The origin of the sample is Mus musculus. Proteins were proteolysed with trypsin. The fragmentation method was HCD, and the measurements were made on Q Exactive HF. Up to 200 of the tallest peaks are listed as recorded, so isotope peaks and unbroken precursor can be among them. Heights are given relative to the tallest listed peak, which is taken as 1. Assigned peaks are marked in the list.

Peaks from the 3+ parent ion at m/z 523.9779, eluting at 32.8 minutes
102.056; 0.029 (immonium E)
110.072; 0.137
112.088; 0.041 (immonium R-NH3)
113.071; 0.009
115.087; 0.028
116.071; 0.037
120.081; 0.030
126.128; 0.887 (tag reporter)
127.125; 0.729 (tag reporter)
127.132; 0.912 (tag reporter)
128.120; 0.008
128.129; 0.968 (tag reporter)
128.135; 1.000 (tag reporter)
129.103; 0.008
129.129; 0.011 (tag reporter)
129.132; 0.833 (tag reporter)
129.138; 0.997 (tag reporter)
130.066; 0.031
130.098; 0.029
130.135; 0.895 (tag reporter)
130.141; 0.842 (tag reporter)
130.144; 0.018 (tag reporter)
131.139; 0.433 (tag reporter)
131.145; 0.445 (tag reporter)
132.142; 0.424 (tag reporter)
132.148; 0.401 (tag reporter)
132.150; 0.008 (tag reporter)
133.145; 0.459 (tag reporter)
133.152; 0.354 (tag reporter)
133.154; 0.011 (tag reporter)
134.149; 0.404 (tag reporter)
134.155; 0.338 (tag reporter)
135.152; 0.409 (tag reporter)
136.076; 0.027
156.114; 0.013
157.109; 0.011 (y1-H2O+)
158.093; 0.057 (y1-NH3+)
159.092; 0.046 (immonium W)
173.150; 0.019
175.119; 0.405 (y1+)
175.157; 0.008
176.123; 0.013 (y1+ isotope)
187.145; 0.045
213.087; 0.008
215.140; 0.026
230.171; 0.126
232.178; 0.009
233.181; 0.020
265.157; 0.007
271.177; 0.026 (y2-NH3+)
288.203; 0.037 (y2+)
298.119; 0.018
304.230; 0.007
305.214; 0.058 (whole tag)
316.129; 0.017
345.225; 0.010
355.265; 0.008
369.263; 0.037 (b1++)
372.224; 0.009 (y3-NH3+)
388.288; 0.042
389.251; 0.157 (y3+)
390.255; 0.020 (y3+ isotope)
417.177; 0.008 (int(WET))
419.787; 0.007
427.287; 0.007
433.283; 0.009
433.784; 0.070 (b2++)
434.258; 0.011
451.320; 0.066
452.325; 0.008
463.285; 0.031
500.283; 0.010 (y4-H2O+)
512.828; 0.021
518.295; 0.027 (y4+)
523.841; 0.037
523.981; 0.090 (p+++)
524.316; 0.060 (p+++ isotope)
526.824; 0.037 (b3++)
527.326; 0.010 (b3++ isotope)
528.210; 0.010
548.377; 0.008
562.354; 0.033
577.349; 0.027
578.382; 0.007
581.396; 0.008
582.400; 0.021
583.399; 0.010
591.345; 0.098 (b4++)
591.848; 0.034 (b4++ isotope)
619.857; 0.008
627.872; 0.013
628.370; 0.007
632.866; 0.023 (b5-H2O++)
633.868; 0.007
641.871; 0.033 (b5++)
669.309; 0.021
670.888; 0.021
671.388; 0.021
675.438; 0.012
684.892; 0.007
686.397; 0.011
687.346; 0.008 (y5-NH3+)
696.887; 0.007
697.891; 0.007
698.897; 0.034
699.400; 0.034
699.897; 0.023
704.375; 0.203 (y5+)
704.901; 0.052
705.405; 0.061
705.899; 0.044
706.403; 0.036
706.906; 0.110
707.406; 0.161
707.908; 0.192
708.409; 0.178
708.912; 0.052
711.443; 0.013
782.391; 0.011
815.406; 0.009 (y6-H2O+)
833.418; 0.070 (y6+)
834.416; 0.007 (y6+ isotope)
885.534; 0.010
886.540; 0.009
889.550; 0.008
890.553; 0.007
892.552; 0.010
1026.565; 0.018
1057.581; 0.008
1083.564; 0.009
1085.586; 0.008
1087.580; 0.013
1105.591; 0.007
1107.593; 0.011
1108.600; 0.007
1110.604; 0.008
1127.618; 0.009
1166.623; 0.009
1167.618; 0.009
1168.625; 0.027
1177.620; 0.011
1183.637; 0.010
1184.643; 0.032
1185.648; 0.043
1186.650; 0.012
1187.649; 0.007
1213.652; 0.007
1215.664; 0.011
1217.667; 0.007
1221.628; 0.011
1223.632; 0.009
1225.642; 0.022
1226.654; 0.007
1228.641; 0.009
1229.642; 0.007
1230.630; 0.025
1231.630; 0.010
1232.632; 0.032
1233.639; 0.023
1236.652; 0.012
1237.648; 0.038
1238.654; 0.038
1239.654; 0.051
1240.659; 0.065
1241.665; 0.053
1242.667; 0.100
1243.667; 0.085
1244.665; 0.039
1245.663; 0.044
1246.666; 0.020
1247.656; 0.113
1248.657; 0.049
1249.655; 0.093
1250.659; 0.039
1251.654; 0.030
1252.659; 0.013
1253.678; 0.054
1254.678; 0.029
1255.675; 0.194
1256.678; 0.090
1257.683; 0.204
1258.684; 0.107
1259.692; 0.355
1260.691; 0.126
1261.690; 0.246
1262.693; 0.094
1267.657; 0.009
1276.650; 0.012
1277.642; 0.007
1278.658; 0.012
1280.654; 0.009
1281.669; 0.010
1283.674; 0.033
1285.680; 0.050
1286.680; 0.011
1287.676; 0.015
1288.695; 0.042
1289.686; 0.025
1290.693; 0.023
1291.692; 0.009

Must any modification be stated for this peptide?
Yes, specifically a TMTpro tag on the N-terminus and a TMTpro tag on K1.

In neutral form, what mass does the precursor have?
1568.912 Da, which is the difference m/z − 1.00728 multiplied by 3.

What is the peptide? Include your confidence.
* [TMTpro]-K[TMTpro]EWETIR [90%]

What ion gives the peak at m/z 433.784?
m/z 433.784 is labelled b2++, which refers to the first 2 residues (KE), charge 2+.

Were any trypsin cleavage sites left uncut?
missed=1; after K1.

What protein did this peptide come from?
L-aminoadipate-semialdehyde dehydrogenase-phosphopantetheinyl transferase (Aasdhppt, Q9CQF6), residues 155 to 161.